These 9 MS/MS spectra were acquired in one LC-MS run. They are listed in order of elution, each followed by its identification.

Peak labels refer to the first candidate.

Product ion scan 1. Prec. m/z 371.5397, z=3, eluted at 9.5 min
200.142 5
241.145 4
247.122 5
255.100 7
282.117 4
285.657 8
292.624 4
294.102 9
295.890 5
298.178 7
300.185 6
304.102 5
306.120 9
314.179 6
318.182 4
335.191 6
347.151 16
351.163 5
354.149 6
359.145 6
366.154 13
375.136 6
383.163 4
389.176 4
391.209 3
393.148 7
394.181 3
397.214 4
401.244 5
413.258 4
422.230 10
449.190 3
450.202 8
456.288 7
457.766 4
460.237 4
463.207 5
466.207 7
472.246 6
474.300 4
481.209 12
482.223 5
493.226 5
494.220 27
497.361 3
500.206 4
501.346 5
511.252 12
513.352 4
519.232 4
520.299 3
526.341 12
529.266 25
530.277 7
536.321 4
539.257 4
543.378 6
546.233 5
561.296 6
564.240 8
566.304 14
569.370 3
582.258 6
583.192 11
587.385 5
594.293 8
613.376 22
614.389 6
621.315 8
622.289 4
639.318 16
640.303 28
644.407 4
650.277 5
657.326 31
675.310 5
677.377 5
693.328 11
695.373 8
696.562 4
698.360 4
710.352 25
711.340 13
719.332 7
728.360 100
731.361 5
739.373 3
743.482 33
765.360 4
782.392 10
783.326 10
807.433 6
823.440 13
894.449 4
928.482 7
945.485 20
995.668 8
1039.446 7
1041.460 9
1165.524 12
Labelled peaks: 728.360 (y7) | 657.326 (y6) | 640.303 (y6-NH3) | 710.352 (y7-H2O) | 529.266 (y5) | 639.318 (y6-H2O) | 711.340 (y7-NH3) | 823.440 (y8-H2O) | 511.252 (y5-H2O) | 928.482 (y9) | 456.288 (b5) | 472.246 (y4) | 335.191 (y3) | 282.117 (internal GHS) | 383.163 (internal GHST) | 394.181 (internal AQGH)
Leading candidate: ALSLAQGHSTK [firm]
Elemental formula: C47H81N15O16; Mass error: -1.2 ppm

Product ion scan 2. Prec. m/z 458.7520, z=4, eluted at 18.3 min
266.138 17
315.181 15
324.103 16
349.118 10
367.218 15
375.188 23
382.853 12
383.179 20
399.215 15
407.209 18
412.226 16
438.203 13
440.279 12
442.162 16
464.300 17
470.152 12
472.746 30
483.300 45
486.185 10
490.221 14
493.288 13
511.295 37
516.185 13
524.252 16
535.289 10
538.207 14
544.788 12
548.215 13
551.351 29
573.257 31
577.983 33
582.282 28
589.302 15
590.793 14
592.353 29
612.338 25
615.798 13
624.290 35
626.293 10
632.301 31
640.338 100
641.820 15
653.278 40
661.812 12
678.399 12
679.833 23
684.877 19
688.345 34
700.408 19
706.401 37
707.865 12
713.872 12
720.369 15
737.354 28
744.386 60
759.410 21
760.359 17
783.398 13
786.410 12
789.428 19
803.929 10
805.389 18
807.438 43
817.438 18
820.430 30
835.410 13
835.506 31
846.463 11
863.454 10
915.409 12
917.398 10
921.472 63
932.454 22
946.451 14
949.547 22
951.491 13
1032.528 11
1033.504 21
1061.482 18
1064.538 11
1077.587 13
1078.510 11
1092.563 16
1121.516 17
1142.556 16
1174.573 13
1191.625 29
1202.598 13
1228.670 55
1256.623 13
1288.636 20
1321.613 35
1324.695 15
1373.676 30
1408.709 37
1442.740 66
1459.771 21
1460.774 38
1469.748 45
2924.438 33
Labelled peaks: 640.338 (b6) | 483.300 (a5) | 511.295 (b5) | 632.301 (b11-H2O++) | 835.506 (y7) | 551.351 (y5) | 737.354 (b7-NH3) | 612.338 (a6) | 949.547 (y8) | 759.410 (y13++) | 412.226 (b4) | 315.181 (b3) | 490.221 (b9-H2O++) | 493.288 (b5-H2O) | 786.410 (b14-NH3++)
Leading candidate: TGRPVENENQRPPLPK [good]
Elemental formula: C78H130N26O25; Mass error: +4.8 ppm

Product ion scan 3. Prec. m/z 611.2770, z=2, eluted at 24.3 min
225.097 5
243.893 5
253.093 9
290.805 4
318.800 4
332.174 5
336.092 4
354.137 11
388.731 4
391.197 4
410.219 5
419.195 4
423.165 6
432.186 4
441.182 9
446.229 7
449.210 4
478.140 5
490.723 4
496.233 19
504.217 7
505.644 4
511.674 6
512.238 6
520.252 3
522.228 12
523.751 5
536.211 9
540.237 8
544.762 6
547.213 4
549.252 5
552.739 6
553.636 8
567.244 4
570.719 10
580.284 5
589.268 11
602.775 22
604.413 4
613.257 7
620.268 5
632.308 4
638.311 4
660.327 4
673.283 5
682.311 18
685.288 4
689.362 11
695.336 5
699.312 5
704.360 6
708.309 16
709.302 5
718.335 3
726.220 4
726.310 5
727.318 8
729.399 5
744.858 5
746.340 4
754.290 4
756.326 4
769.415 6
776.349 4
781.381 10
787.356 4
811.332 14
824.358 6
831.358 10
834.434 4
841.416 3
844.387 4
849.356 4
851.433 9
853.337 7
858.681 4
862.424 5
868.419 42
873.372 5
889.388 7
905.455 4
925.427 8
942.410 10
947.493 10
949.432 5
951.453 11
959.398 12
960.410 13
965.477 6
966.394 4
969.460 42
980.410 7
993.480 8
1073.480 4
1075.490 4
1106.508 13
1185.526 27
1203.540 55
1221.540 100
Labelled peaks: 1221.540 (parent) | 868.419 (y7) | 969.460 (y8) | 602.775 (parent-NH3++) | 496.233 (y4) | 682.311 (y5) | 708.309 (b6-H2O) | 1106.508 (y9) | 960.410 (b8) | 522.228 (b5-H2O) | 951.453 (y8-H2O) | 354.137 (b3) | 942.410 (b8-H2O) | 781.381 (y6) | 253.093 (b2) | 536.211 (internal WYAD) | 540.237 (b5) | 889.388 (b7) | 423.165 (b4-H2O) | 544.762 (y9-H2O++) | 512.238 (a5) | 726.310 (b6) | 225.097 (a2) | 391.197 (y6++) | 520.252 (internal VWYA)
Leading candidate: DHTSVWYADK [firm]
Elemental formula: C55H76N14O18; Mass error: -5.5 ppm

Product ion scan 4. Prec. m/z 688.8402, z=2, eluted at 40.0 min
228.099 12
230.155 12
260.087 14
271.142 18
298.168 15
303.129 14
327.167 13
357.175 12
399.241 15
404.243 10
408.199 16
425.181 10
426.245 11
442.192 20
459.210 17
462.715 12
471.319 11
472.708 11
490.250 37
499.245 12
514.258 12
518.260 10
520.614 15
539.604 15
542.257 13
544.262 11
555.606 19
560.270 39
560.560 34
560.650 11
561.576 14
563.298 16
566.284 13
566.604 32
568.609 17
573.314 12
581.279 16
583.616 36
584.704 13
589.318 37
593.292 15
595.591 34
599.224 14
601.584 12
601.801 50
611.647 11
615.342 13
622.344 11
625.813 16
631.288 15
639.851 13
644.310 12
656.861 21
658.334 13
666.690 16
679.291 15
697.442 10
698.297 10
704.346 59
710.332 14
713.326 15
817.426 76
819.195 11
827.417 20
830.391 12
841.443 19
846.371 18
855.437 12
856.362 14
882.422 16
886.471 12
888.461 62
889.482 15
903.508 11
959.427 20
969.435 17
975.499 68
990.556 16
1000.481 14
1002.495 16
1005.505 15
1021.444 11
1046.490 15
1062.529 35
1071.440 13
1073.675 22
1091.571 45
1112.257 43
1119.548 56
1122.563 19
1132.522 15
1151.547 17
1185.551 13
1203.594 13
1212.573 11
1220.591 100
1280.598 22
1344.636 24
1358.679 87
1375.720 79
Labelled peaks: 1220.591 (y12) | 817.426 (y7) | 975.499 (y9) | 888.461 (y8) | 704.346 (y6) | 1119.548 (y11) | 601.801 (y12-H2O++) | 560.270 (b7) | 589.318 (y5) | 490.250 (y4) | 1062.529 (y10) | 303.129 (internal GSSA) | 542.257 (b7-H2O) | 1212.573 (b13-H2O)
Leading candidate: GVTGSSALDVDEVK [firm]
Elemental formula: C57H97N15O24; Mass error: -12.5 ppm

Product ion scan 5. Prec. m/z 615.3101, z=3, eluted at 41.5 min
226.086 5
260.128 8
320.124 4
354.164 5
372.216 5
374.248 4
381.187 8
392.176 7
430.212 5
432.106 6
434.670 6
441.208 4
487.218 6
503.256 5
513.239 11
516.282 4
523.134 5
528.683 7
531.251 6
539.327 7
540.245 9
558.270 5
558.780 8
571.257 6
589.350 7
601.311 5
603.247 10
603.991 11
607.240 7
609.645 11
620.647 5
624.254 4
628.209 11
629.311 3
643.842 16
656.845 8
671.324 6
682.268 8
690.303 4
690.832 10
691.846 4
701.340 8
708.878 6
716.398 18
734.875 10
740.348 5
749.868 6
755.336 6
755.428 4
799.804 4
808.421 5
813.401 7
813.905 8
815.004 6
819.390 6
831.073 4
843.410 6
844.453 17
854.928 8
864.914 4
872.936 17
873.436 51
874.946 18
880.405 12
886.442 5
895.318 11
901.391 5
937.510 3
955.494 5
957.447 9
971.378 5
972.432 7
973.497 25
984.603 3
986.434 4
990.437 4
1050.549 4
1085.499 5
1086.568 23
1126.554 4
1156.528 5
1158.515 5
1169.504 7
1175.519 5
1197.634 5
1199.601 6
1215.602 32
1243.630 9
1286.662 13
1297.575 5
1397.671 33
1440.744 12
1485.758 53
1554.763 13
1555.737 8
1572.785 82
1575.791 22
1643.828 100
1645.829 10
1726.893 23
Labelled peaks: 1643.828 (y15) | 1572.785 (y14) | 1485.758 (y13) | 973.497 (y8) | 1086.568 (y9) | 716.398 (y6) | 872.936 (y16++) | 844.453 (y7) | 643.842 (y11++) | 1554.763 (y14-H2O) | 1286.662 (y11) | 609.645 (parent-NH3+++) | 734.875 (y13-NH3++) | 1555.737 (y14-NH3) | 813.905 (b15++) | 813.401 (y15-H2O++) | 955.494 (y8-H2O) | 740.348 (b8-H2O) | 374.248 (y3) | 629.311 (b7)
Leading candidate: VTASAQAEIEQEVNRAK [good]
Elemental formula: C76H130N24O29; Mass error: -19.0 ppm

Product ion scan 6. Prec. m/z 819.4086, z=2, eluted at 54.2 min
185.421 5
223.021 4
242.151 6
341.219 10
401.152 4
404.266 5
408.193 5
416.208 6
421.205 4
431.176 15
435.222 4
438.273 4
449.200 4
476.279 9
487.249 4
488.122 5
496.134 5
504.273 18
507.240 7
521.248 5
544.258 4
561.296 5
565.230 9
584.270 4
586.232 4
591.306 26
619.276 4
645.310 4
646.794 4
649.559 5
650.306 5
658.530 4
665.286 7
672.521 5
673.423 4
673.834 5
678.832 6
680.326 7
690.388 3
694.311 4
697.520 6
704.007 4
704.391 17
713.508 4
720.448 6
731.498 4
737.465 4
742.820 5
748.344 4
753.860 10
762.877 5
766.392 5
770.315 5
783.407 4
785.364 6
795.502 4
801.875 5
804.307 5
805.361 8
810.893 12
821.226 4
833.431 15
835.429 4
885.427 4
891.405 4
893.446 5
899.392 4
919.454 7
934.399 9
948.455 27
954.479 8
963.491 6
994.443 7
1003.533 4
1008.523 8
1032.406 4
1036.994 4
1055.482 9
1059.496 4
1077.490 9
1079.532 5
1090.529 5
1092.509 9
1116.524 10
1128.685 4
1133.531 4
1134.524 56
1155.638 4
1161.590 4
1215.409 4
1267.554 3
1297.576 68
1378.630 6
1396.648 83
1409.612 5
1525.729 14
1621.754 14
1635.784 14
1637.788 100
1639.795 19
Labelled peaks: 1637.788 (parent) | 1396.648 (y12) | 1297.576 (y11) | 1134.524 (b10) | 948.455 (y8) | 591.306 (y5) | 504.273 (b4) | 704.391 (y6) | 833.431 (y7) | 810.893 (parent-NH3++) | 753.860 (y13-H2O++) | 341.219 (b3) | 1116.524 (b10-H2O) | 934.399 (b8) | 1077.490 (y9) | 805.361 (b7) | 1378.630 (y12-H2O) | 242.151 (b2) | 762.877 (y13++) | 561.296 (b5) | 449.200 (internal VYGE) | 1059.496 (y9-H2O) | 487.249 (b4-NH3)
Leading candidate: IQVYGEDELSTEVR [firm]
Elemental formula: C70H112N18O27; Mass error: +5.0 ppm

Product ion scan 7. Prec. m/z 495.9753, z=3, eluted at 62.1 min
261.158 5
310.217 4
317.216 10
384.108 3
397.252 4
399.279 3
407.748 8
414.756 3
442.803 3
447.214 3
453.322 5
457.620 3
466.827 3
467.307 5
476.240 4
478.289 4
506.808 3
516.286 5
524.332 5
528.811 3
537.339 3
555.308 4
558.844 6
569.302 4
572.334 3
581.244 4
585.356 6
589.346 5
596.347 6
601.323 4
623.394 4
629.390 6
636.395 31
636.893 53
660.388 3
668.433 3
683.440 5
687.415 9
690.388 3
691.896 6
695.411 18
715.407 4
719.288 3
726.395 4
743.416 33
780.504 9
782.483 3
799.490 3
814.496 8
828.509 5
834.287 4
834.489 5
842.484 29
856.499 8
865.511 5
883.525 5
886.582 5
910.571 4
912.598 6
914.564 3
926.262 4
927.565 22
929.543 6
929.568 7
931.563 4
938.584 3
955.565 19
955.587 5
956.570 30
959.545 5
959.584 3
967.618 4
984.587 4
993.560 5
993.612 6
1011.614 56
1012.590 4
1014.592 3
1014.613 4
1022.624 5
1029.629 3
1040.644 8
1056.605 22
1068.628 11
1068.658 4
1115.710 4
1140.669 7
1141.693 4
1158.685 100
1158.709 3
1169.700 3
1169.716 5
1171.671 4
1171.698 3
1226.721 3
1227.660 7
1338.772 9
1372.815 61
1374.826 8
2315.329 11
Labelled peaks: 1372.815 (y13) | 1011.614 (y10) | 636.395 (y12++) | 317.216 (y3) | 1140.669 (y11-H2O) | 585.356 (b11++) | 993.612 (y10-H2O) | 683.440 (y7) | 310.217 (b3-H2O) | 1141.693 (y11-NH3) | 910.571 (y9) | 1169.700 (b11) | 537.339 (internal PGIVIG) | 1158.709 (y11)
Leading candidate: ITIFTARPGIVIGK [firm]
Elemental formula: C70H120N18O17; Mass error: -2.6 ppm

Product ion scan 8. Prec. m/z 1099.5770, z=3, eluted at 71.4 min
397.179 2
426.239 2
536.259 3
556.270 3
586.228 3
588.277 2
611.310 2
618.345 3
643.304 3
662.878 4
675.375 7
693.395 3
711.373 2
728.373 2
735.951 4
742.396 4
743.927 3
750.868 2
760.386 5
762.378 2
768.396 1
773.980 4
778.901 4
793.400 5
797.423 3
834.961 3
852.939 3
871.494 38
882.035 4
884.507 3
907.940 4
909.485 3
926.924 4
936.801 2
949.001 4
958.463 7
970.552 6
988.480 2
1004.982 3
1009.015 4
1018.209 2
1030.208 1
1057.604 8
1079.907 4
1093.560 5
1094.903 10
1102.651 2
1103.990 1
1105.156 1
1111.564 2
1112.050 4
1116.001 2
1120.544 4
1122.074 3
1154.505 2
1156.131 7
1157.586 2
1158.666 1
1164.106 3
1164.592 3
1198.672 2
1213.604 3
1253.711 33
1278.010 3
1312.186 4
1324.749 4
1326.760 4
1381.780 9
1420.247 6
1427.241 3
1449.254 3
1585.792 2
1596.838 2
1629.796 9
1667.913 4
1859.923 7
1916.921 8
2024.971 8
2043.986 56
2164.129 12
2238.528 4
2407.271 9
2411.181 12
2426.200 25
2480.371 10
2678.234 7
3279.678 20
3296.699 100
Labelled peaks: 3296.699 (parent) | 2043.986 (b21) | 871.494 (y9) | 1253.711 (y13) | 2426.200 (b25) | 1381.780 (y15) | 1629.796 (b16) | 1057.604 (y11) | 958.463 (b19++) | 675.375 (y7) | 970.552 (y10) | 1093.560 (parent-H2O+++) | 1112.050 (b23-NH3++) | 907.940 (b18++) | 1120.544 (b23++) | 1324.749 (y14) | 1667.913 (y18) | 662.878 (y14++) | 1164.106 (b24++) | 1213.604 (b25++) | 618.345 (y6) | 588.277 (b6) | 1596.838 (y17) | 988.480 (b10) | 1111.564 (b23-H2O++)
Leading candidate: AIAM(+15.99)GQTEGLSRGLEVANTGAPVSVPVGTATLGR [good]
Elemental formula: C139H238N42O48S; Mass error: -3.1 ppm

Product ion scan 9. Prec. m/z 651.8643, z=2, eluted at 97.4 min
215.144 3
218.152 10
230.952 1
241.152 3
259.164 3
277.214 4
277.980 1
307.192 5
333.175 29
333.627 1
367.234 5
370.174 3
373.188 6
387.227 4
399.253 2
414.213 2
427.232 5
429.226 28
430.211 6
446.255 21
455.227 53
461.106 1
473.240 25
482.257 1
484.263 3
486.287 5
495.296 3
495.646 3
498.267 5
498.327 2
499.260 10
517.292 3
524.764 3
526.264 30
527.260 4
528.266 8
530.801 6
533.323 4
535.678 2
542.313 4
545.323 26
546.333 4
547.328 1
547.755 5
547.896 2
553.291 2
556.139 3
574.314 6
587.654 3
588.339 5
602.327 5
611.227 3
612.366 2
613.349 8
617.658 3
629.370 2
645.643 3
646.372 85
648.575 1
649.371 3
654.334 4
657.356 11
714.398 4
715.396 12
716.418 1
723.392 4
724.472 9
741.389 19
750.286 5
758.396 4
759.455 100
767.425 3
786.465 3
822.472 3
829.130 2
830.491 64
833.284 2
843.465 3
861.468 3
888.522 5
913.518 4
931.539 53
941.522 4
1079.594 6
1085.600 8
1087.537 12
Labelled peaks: 759.455 (y7) | 646.372 (y6) | 830.491 (y8) | 931.539 (y9) | 455.227 (b4-H2O) | 526.264 (b5-H2O) | 333.175 (y3) | 429.226 (y4-NH3) | 545.323 (y5) | 473.240 (b4) | 446.255 (y4) | 741.389 (b7-NH3) | 657.356 (b6) | 218.152 (y2) | 1085.600 (b10) | 530.801 (y10-H2O++) | 758.396 (b7) | 913.518 (y9-H2O)
Leading candidate: (-17.03)-QLFTAITVLDAK [firm]
Elemental formula: C61H99N13O18; Mass error: -6.9 ppm

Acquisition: The digestion used trypsin. Acquisition was done on timsTOF Pro.